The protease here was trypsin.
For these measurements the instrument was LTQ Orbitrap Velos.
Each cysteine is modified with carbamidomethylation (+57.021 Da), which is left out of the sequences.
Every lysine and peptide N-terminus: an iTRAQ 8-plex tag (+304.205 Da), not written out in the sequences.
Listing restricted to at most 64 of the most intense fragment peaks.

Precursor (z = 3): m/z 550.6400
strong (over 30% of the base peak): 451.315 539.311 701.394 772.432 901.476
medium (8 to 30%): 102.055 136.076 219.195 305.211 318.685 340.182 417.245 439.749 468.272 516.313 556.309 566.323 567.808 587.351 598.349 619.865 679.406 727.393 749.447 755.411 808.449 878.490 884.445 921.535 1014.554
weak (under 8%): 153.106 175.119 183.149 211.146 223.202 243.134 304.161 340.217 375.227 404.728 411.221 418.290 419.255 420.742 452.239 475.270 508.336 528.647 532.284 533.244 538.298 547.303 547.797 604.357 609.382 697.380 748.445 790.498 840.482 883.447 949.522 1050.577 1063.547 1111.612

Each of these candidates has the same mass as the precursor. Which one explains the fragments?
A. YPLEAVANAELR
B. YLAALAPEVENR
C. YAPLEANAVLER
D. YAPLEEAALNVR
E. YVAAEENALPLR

YAPLEANAVLER, choice C. Matched fragment ions of the b and y series: 5 for A, 2 for B, 16 for C, 10 for D and 2 for E.

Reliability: 0.99
Peaks accounted for: 175.119 (y1) | 304.161 (y2) | 417.245 (y3) | 516.313 (y4) | 587.351 (y5) | 701.394 (y6) | 772.432 (y7) | 901.476 (y8) | 1014.554 (y9) | 1111.612 (y10) | 556.309 (y10^2) | 468.272 (b1) | 539.311 (b2) | 749.447 (b4) | 878.490 (b5) | 949.522 (b6) | 755.411 (y7-17) | 884.445 (y8-17) | 547.303 (y10-18^2) | 547.797 (y10-17^2) | 921.535 (a6) | 183.149 (int. PL-28) | 211.146 (int. PL) | 243.134 (int. LE) | 411.221 (int. APLE) | 102.055 (Imm-E) | 136.076 (Imm-Y) | 305.211 (cleaved tag)